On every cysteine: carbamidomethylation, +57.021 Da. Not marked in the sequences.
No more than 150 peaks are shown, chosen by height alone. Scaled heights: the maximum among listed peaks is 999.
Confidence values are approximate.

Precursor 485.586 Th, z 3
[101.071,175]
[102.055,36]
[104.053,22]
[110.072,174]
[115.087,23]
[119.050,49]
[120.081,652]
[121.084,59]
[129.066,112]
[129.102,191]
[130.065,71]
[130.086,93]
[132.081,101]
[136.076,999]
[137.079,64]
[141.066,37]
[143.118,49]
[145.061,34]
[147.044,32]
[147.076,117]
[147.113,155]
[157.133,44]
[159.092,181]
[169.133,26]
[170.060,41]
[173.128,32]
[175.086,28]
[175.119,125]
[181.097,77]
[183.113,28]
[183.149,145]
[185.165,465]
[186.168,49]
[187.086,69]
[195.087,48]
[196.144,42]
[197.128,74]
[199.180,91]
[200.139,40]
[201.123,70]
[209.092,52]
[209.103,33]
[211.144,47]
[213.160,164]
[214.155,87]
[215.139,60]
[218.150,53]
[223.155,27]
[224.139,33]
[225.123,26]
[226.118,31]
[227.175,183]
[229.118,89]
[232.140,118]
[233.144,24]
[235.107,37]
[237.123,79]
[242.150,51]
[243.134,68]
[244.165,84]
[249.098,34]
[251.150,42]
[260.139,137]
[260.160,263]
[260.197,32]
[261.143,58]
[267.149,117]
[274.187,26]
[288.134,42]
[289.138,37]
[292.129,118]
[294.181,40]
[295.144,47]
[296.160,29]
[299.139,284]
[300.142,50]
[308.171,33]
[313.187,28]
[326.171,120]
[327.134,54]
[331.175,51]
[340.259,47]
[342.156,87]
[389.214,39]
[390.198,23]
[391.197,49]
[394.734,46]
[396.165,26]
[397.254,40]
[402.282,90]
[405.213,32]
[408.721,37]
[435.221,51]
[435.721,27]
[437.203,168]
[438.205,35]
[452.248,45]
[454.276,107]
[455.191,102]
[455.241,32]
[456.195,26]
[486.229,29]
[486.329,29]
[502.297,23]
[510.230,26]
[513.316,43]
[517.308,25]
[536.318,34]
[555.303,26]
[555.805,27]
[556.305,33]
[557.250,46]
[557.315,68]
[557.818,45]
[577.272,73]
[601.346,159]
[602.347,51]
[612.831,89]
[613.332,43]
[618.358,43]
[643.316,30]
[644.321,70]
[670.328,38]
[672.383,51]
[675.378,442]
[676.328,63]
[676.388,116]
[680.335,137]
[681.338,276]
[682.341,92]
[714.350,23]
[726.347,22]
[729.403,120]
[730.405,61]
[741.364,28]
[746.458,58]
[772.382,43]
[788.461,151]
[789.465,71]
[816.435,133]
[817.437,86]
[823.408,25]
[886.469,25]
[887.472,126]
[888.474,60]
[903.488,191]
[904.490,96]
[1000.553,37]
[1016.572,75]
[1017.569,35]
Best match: YYQLASGAFGHIK
Probability: 0.99
Could also be: -
Theoretical neutral mass: 1453.7354 Da | Cleavages seen: 11 of 12 | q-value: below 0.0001 | Protein: Programmed cell death 6-interacting protein (pdcd6ip, A0A8P4KID1) | Taxon: Dicentrarchus labrax | Residues the ladder does not order: none
Peaks accounted for: 101.071 [imm(Q)], 110.072 [imm(H)], 120.081 [imm(F)], 121.084 [imm(F) isotope], 129.102 [y1-H2O], 130.086 [y1-NH3], 136.076 [imm(Y)], 137.079 [imm(Y) isotope], 147.113 [y1], 260.197 [y2], 299.139 [a2], 300.142 [a2 isotope], 308.171 [internal-GHI], 313.187 [internal-QLA], 327.134 [b2], 342.156 [internal-FGH], 397.254 [y3], 405.213 [internal-YQL], 408.721 [y8 2+], 454.276 [y4], 455.191 [b3], 455.241 [internal-FGHI], 456.195 [b3 isotope], 555.805 [y11-H2O 2+], 556.305 [y11-H2O 2+ isotope], 601.346 [y5], 602.347 [y5 isotope], 672.383 [y6], 726.347 [b6], 729.403 [y7], 730.405 [y7 isotope], 816.435 [y8], 817.437 [y8 isotope], 887.472 [y9], 888.474 [y9 isotope], 1000.553 [y10]

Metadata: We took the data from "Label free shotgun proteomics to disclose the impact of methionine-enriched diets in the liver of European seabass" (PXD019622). Organism of origin: Dicentrarchus labrax. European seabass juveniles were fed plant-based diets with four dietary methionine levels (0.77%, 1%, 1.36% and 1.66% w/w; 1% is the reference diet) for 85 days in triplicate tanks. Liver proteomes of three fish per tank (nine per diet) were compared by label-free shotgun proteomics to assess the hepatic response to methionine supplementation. The sample: material: liver; time: 85 days of feeding. Digestion enzyme: trypsin. Acquisition was done on Q Exactive.